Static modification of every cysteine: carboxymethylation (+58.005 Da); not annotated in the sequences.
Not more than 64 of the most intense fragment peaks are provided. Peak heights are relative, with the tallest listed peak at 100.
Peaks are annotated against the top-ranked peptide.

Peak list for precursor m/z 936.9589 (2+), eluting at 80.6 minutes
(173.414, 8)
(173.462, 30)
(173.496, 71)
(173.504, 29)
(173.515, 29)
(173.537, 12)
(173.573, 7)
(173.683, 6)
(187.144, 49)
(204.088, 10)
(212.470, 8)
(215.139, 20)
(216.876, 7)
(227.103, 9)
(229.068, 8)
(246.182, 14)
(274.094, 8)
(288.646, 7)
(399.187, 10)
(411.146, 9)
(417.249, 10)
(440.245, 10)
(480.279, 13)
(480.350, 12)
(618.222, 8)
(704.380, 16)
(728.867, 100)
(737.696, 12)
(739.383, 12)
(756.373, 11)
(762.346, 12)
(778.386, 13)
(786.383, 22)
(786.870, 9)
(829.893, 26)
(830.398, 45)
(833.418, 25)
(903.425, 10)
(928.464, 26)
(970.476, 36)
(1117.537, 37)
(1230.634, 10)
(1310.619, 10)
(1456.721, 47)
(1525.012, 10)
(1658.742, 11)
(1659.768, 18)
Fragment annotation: {"187.144": "a2", "215.139": "b2", "227.103": "int PE", "246.182": "y2", "399.187": "b4-H2O", "417.249": "y4", "704.380": "y6", "728.867": "y12(2+)", "756.373": "b7", "786.383": "y13(2+)", "829.893": "y14(2+)", "830.398": "y14(2+) M+1", "833.418": "y7", "928.464": "p-NH3(2+)", "970.476": "y8", "1117.537": "y9", "1230.634": "y10", "1456.721": "y12"}
Suggested sequence: TLSDPELFHEWTGNVK (prob. 99%)
Modified residues: none
Theoretical neutral mass: 1871.9054 Da
Error: -1.1 ppm
Residues the ladder does not order: T1-L2, P5-E6, W11-T12, G13-N14, V15-K16

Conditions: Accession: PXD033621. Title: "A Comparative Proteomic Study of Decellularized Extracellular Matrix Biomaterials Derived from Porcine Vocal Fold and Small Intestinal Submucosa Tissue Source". The origin of the sample is Sus scrofa. Digestion of the proteins employed trypsin. Mass spectrometer: Orbitrap Fusion.